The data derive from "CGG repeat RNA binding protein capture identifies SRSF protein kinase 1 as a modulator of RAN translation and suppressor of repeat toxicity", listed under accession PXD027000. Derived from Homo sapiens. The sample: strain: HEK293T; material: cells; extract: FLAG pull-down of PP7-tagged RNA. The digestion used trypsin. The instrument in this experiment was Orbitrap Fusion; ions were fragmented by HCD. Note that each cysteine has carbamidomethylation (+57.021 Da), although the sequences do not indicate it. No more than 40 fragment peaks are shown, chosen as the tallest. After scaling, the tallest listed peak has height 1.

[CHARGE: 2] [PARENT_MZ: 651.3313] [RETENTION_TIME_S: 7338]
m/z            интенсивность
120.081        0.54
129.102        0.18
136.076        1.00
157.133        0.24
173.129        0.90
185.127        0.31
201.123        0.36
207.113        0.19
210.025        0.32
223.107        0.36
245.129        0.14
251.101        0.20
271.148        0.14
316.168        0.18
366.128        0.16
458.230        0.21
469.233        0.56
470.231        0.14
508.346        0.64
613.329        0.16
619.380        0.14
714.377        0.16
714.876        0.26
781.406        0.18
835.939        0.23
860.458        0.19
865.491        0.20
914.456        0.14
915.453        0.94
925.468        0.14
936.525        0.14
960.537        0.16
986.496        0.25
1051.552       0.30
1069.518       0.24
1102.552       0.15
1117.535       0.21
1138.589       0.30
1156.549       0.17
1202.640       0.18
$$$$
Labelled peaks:
| m/z | ion |
|---|---|
| 915.453 | y8 |
| 458.230 | y8(2+) |
| 986.496 | y9 |
| 185.127 | b2 |
| 316.168 | b3 |
| 1117.535 | b11 |
| 157.133 | a2 |
| 120.081 | Imm-F |
Rank 1: ALMAPNLDSFGR[Label:13C(6)15N(4)]
Estimated probability: 0.50